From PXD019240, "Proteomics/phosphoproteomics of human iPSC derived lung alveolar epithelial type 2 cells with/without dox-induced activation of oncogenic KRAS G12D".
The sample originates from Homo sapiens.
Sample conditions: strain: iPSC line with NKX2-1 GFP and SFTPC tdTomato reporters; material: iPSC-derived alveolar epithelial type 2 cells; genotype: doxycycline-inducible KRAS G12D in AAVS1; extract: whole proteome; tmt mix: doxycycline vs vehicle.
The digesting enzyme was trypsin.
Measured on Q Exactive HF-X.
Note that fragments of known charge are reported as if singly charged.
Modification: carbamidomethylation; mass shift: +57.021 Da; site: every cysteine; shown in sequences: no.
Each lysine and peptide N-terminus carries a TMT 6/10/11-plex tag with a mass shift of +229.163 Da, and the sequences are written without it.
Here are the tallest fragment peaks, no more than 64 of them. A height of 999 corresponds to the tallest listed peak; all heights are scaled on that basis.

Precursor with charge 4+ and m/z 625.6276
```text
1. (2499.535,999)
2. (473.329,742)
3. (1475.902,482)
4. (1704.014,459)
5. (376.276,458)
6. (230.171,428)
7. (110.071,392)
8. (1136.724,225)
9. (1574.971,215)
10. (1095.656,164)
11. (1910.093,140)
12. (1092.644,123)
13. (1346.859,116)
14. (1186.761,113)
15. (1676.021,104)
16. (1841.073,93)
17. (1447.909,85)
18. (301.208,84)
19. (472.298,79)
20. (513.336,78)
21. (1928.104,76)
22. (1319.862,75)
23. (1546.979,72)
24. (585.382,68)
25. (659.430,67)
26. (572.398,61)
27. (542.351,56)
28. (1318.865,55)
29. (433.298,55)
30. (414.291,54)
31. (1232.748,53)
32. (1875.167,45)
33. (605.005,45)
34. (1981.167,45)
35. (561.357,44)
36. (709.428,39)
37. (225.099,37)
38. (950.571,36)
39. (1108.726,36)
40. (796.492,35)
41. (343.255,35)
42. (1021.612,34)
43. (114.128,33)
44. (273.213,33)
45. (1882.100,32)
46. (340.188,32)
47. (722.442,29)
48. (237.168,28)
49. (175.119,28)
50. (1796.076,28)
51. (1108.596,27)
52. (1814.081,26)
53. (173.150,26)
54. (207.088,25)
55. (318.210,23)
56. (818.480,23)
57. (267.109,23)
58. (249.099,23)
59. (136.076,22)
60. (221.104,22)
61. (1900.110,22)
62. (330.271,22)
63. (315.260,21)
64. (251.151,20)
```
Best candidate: IELHGKPIEVEHSVPK [99%]
PTMs: only the fixed ones
Precursor error: -0.7 ppm
Explained intensity: 67%
Bonds covered: 13 of 15
Protein: Insulin-like growth factor 2 mRNA-binding protein 3 (IGF2BP3, O00425)
Residues: 61-76
Neutral mass: 2498.481 Da
Stretches of unproven order: G5-K6, P7-I8
Peak annotations: imm H 110.071 | int(HS-H2O) 207.088 | int(HS) 225.099 | cleaved tag 230.171 | y2^2+ 237.168 | int(EH-H2O) 249.099 | int(LH) 251.151 | int(EH) 267.109 | a1 315.260 | int(PIE) 340.188 | b1 343.255 | y1 376.276 | b2 472.298 | y2 473.329 | y3 572.398 | b3 585.382 | y4 659.430 | b4 722.442 | y5 796.492 | a6 1108.726 | b6 1136.724 | a8 1318.865 | a8 iso1 1319.862 | b8 1346.859 | a9 1447.909 | b9 1475.902 | a10 1546.979 | b10 1574.971 | a11 1676.021 | b11 1704.014 | b12 1841.073 | a13 1900.110 | b13-H2O 1910.093 | b13 1928.104